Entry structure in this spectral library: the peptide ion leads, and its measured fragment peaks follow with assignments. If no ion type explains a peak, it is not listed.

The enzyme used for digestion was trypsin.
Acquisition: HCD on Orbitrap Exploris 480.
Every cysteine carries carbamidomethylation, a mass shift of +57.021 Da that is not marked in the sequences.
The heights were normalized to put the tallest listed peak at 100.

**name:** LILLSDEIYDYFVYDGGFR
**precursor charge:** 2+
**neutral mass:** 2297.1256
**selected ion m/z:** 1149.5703
# m/z|Rel. Int.|Ion
120.081|9|imm F
136.076|14|imm Y
158.091|3|y1-NH3
175.119|17|y1
199.180|60|a2
201.123|6|int. LS
215.139|3|int. EI-CO
227.175|100|b2
243.132|4|int. EI
245.075|9|int. DE
296.196|4|int. LLS-H2O
314.207|9|int. LLS
316.150|4|int. LSD
322.185|5|y2
332.109|8|int. SDE
340.259|43|b3
358.159|7|int. DEI
425.346|3|a4
427.289|3|int. ILLS
429.237|6|int. LLSD
436.230|57|y4
445.194|16|int. LSDE
453.341|5|b4
551.259|11|y5
714.317|23|y6
756.446|3|a7
766.429|3|b7-H2O
784.449|9|b7
813.388|16|y7
960.461|22|y8
1105.526|3|y9-H2O
1123.520|35|y9
1238.548|25|y10
1401.614|60|y11
1514.693|21|y12
1643.746|14|y13
1758.782|17|y14
1845.803|36|y15
1958.871|11|y16
2071.952|4|y17
END
Confidence: 0.99

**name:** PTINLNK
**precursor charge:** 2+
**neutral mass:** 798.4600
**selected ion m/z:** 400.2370
# m/z|Rel. Int.|Ion
129.102|100|y1-H2O
130.086|20|y1-NH3
147.113|28|y1
171.113|50|a2
181.097|21|b2-H2O
187.143|13|int. TI-CO
197.129|5|int. TI-H2O
199.107|40|b2
200.139|12|int. IN-CO
215.139|10|int. TI
228.134|38|int. IN
244.130|10|y2-NH3
261.156|40|y2
294.182|7|b3-H2O
312.193|7|b3
329.181|30|int. TIN
341.221|5|int. INL
342.175|6|int. NLN
357.216|5|y3-NH3
374.239|14|y3
391.723|2|precursor-NH3(2+)
398.238|4|a4
408.223|4|b4-H2O
409.212|7|b4-NH3
426.236|25|b4
442.266|7|int. TINL
471.256|7|y4-NH3
488.283|39|y4
511.324|8|a5
539.315|8|b5
584.348|3|y5-NH3
601.370|40|y5
684.401|6|y6-H2O
685.390|7|y6-NH3
702.413|72|y6
END
Confidence: 0.99

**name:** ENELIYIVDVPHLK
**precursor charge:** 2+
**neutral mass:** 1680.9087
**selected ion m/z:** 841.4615
# m/z|Rel. Int.|Ion
129.102|24|y1-H2O
130.086|5|y1-NH3
136.076|21|imm Y
147.113|12|y1
197.129|6|int. VP
199.181|5|int. LI-CO
207.124|4|int. PH-CO
215.139|16|int. EL-CO
216.098|5|a2
226.082|25|b2-H2O
227.176|4|int. LI
235.119|27|int. PH
243.134|9|int. EL
244.092|29|b2
249.161|6|int. IY-CO
251.150|4|int. HL
260.196|7|y2
277.154|6|int. IY
312.156|5|int. DVP
348.202|8|int. PHL
355.124|40|b3-H2O
357.174|11|int. NEL
373.135|62|b3
397.257|10|y3
449.213|4|int. DVPH
458.227|7|a4
468.208|22|b4-H2O
469.196|9|b4-NH3
486.219|33|b4
494.309|100|y4
581.289|7|b5-H2O
582.280|6|b5-NH3
593.377|28|y5
599.299|10|b5
708.402|19|y6
762.368|4|b6
807.473|33|y7
920.555|33|y8
1083.617|85|y9
1196.698|33|y10
1309.787|11|y11
END
Confidence: 0.99